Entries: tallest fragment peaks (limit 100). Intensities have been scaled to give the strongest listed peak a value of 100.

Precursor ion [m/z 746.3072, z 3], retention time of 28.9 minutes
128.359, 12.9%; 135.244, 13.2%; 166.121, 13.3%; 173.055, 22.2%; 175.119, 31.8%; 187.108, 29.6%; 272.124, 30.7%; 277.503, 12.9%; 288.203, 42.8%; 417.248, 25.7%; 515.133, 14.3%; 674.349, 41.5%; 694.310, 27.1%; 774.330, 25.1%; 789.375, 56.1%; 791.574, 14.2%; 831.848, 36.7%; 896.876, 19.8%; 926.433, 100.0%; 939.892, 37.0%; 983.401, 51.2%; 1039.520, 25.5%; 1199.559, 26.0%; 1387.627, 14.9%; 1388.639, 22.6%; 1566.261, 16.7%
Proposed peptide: GDVSSEDC[Carbamidomethyl]STC[Carbamidomethyl]IHDAADEIR 99%
Modifications: carbamidomethylation on C8 and carbamidomethylation on C11
Elemental formula: C86H137N27O39S2
Theoretical neutral mass: 2235.9008 Da
Share of listed intensity explained: 85%
Bond coverage: 14 of 19
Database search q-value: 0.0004
Order taken from the database: G1-D2, S5-E6, S9-T10, A15-D17
Ion assignments: 926.433 (y8), 789.375 (y7), 983.401 (y17^2+), 288.203 (y2), 674.349 (y6), 939.892 (y16^2+), 831.848 (y14^2+), 175.119 (y1), 272.124 (b3), 187.108 (int VS), 694.310 (y12^2+), 1199.559 (y10), 417.248 (y3), 1039.520 (y9), 774.330 (y13^2+), 1388.639 (y12 iso1), 173.055 (b2), 1387.627 (y12)

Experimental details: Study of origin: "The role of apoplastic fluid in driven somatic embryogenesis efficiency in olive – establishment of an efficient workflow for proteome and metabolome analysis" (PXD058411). Organism(s): Olea europaea subsp. europaea. Sample conditions: strain: cultivar Galega vulgar, embryogenic line; material: conditioned culture medium (secretome). Protease: trypsin. The spectra were recorded on Orbitrap Exploris 240.